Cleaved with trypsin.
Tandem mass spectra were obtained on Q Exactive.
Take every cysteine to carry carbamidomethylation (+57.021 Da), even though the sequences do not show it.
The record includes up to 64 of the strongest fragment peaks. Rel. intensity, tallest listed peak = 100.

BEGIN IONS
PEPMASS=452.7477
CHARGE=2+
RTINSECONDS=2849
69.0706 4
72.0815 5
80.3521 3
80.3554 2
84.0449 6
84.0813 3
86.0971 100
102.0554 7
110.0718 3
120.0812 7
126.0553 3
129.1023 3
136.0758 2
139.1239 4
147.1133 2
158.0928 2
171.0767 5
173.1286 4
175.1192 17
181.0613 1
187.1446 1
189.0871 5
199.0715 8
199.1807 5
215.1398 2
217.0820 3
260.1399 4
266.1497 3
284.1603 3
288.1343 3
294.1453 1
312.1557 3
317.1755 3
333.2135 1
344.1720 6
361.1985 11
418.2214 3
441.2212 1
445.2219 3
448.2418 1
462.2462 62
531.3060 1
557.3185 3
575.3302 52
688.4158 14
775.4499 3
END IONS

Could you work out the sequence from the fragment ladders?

The precursor sits at m/z 452.7477 with charge 2+, so the neutral mass is 903.481 Da.

y fragments, read from the C-terminus, starting with one water and one proton (19.018):
y1 175.1192: +156.1014 = R
y2 361.1985: +186.0793 = W
y3 462.2462: +101.0477 = T
y4 575.3302: +113.0840 = L/I
y5 688.4158: +113.0856 = L/I
y6 775.4499: +87.0341 = S
Final y -> MH+: 129.04 = E

The spectrum is assigned to ESIITWR, calculated mass 903.481 Da. Note that the steps do not separate L from I.

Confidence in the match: 99%
What each peak is:
175.1192 → y1
361.1985 → y2
462.2462 → y3
575.3302 → y4
688.4158 → y5
775.4499 → y6
217.0820 → b2
158.0928 → y1-17
344.1720 → y2-17
445.2219 → y3-17
557.3185 → y4-18
199.0715 → b2-18
312.1557 → b3-18
102.0554 → a1
189.0871 → a2
187.1446 → internal IT-28
215.1398 → internal IT
260.1399 → internal TW-28
288.1343 → internal TW
84.0449 → imm(E-18)
86.0971 → imm(L/I)